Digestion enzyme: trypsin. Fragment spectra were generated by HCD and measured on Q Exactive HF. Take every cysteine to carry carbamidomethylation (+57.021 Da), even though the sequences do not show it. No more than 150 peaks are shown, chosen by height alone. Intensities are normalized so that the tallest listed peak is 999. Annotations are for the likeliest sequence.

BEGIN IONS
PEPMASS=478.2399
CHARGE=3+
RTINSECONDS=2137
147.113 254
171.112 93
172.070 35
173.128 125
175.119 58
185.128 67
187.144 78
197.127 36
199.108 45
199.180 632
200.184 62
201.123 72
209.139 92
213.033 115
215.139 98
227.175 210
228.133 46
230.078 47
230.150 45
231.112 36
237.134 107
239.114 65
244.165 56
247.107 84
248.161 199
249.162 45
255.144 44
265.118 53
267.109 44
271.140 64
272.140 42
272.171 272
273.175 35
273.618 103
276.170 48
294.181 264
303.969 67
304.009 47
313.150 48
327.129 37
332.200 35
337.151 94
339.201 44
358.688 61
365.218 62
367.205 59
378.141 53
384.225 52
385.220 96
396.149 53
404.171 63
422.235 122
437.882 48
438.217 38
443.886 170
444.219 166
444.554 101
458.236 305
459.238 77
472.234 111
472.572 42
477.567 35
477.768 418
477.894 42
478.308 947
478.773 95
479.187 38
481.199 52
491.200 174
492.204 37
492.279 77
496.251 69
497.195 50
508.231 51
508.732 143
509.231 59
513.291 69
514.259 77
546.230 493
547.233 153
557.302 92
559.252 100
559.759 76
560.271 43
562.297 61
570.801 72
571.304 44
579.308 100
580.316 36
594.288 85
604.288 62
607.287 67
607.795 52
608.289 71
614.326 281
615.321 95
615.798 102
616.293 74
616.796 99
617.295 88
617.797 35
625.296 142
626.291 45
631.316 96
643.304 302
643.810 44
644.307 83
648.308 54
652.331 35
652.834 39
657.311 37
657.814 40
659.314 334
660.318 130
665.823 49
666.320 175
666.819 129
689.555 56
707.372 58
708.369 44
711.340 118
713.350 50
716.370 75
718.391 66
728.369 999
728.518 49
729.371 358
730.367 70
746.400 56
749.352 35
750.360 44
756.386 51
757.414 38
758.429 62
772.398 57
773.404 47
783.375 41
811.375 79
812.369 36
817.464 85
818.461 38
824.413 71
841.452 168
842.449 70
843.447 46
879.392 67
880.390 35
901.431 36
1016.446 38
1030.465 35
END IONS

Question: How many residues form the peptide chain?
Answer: It contains 11 residues.

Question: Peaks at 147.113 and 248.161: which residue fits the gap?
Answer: The spacing of 101.048 matches threonine (T), whose residue mass is 101.048.

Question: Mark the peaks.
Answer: 147.113 = y1 +K, 248.161 = y2 +T, 385.220 = y3 +H, 514.259 = y4 +E, 643.304 = y5 +E, 756.386 = y6 +L, 513.291 = y8++ +RL, 570.801 = y9++ +D, 652.331 = y10++ +Y, 230.150 = y2-H2O, 367.205 = y3-H2O, 496.251 = y4-H2O, 625.296 = y5-H2O, 313.150 = y5-H2O++, 562.297 = y9-NH3++, 546.230 = b4-H2O, 273.618 = b4-H2O++, 659.314 = b5-H2O, 772.398 = b6-H2O, 901.431 = b7-H2O, 265.118 = a2, 472.234 = parent-H2O+++, 378.141 = int. EEH-H2O, 396.149 = int. EEH, 497.195 = int. EEHT, 249.162 = y2 isotope, 472.572 = parent-H2O+++ isotope, 547.233 = b4-H2O isotope, 571.304 = y9++ isotope, 644.307 = y5 isotope, 652.834 = y10++ isotope, 660.318 = b5-H2O isotope, 773.404 = b6-H2O isotope

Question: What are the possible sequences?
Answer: EYDRLLEEHTK - 0.99

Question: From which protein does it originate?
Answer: B-cell receptor-associated protein (BCAP31, Q5E9F1), residues 221 to 231.